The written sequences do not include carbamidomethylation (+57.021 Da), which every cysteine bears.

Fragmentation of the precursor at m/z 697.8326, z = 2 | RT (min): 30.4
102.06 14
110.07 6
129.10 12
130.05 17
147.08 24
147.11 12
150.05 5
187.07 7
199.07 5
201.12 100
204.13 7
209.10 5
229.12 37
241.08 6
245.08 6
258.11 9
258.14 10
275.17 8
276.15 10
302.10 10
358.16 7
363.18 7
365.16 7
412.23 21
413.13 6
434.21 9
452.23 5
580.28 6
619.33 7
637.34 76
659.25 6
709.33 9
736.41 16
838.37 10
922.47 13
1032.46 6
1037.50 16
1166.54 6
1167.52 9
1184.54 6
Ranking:
1. DLEDGEVPQHAGK (confidence 0.99)
Formula: C58H91N17O23
Theoretical neutral mass: 1393.6474 Da
Error: +2.3 ppm
Matched intensity: 74%
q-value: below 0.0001
Protein match: Bromodomain-containing protein 3 (BRD3, Q15059)
Position in protein: 292-304
Protein's organism: Homo sapiens
Measured neutral mass: 1393.651 Da
Residues whose order the peaks leave open: D1-L2, G5-E6, P8-Q9
Peak identities: imm E at 102.06; imm H at 110.07; y1-H2O at 129.10; y1 at 147.11; internal GE at 187.07; a2 at 201.12; y2 at 204.13; internal HA at 209.10; b2 at 229.12; internal ED at 245.08; y3-NH3 at 258.14; y3 at 275.17; internal EDG at 302.10; b3 at 358.16; internal PQH at 363.18; y4 at 412.23; internal PQHA at 434.21; y6 at 637.34; b6 at 659.25; y7 at 736.41; y9 at 922.47; y10 at 1037.50; y11 at 1166.54

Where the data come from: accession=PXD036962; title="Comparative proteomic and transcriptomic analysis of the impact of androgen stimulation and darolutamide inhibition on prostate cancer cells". Origin (species): Homo sapiens. The sample: strain: VCaP; material: prostate cancer cell line. Peptides were produced with trypsin as the protease. Fragment spectra were generated by HCD and measured on Q Exactive Plus.